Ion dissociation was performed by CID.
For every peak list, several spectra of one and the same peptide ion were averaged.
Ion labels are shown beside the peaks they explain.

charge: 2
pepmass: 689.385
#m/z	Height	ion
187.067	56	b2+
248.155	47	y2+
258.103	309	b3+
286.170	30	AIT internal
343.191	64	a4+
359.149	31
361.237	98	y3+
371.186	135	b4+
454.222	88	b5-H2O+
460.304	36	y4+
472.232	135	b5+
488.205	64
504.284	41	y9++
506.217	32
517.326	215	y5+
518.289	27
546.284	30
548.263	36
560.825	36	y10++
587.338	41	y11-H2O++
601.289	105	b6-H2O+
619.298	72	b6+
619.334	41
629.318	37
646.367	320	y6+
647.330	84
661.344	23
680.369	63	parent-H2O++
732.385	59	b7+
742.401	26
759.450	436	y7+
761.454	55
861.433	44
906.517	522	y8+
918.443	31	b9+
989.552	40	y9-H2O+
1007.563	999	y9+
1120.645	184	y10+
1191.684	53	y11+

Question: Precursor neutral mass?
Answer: In daltons, 1376.755, from (m/z − 1.00728) × 2.

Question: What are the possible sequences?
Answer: DAAITFLEGVITK
Match probability: 99%
Runners-up: -

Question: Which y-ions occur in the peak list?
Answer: y2, y3, y4, y5, y6, y7, y8, y9, y10 and y11.

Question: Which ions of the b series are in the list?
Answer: b2, b3, b4, b5, b6, b7 and b9.

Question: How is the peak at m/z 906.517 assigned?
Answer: The ion observed at m/z 906.517 is y8+. It represents the last 8 residues (FLEGVITK), charge 1+.